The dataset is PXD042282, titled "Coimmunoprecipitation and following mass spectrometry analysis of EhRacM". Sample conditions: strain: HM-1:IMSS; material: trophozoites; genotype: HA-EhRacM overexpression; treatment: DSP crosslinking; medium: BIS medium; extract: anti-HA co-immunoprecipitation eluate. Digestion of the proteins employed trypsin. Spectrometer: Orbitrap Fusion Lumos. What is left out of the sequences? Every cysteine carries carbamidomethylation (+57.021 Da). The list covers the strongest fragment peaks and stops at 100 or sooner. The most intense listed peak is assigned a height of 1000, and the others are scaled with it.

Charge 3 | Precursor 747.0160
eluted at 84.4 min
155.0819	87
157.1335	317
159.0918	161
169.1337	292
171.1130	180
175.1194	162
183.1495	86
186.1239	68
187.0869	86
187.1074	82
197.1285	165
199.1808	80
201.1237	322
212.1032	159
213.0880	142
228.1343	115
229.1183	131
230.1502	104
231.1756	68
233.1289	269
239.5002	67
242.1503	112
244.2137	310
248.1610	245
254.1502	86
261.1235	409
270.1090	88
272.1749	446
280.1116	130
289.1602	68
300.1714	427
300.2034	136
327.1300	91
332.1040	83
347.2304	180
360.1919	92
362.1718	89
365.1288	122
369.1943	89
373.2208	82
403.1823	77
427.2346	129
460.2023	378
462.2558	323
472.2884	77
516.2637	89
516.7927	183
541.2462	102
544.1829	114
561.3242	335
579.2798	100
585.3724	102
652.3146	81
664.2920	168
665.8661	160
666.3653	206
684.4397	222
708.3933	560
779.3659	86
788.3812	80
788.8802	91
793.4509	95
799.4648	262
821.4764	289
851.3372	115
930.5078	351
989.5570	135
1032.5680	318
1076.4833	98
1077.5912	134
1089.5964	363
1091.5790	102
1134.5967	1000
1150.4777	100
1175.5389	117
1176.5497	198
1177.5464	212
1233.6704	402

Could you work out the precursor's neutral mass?
Using (m/z − 1.00728) × 3, the mass is 2238.026 Da.

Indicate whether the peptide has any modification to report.
No, none.

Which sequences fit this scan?
- IWCFGPDNCGPNLFVDVTK (prob. 99%)

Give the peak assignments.
  159.0918 immonium W
  230.1502 y2-H2O+
  248.1610 y2+
  270.1090 int(GPD)
  272.1749 a2+
  300.1714 b2+
  327.1300 int(PDN)
  332.1040 int(NCG)
  347.2304 y3+
  362.1718 int(FVD)
  365.1288 int(CFG)
  460.2023 b3+
  462.2558 y4+
  516.7927 y9++
  544.1829 int(PDNCG)
  561.3242 y5+
  664.2920 b5+
  708.3933 y6+
  779.3659 y14-H2O++
  788.3812 y14++
  788.8802 y14++ isotope
  821.4764 y7+
  1032.5680 y9+
  1089.5964 y10+
Another precursor seems to contribute: YPVGFMDVLSIPR, 2+, precursor 747.40. Ions: y1+ 175.1194, b2+ 261.1235, b3+ 360.1919, y4+ 472.2884, y5+ 585.3724, y6+ 684.4397, y7+ 799.4648, y8+ 930.5078, y10+ 1134.5967, y11+ 1233.6704